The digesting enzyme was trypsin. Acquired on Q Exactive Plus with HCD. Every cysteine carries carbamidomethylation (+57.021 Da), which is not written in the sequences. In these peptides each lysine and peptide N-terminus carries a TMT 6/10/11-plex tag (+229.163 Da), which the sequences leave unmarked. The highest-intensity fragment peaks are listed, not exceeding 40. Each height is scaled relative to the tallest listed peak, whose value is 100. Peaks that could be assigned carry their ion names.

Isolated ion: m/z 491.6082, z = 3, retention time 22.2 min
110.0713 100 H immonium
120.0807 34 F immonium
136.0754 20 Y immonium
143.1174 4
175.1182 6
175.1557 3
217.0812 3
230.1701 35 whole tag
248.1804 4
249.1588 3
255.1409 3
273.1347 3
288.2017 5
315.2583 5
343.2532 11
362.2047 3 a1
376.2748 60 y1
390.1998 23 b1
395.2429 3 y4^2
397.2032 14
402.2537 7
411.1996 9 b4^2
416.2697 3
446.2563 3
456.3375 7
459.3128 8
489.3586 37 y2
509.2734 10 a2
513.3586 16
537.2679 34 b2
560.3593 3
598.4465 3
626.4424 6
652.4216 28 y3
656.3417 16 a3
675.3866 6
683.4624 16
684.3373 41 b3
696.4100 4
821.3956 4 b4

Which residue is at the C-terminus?
K, lysine.

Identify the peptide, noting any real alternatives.
CFFHYIK - very high, 99%

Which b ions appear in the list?
b1, b2, b3 and b4.

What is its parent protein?
ATPase AAA (D0Y83_10640, A0A222EUJ6), residues 176 to 182.

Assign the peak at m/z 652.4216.
The peak at m/z 652.4216 is assigned to y3, which represents the last 3 residues (YIK), charge 1+.

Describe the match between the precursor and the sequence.
A theoretical m/z of 491.6090 puts the error at -1.6 ppm.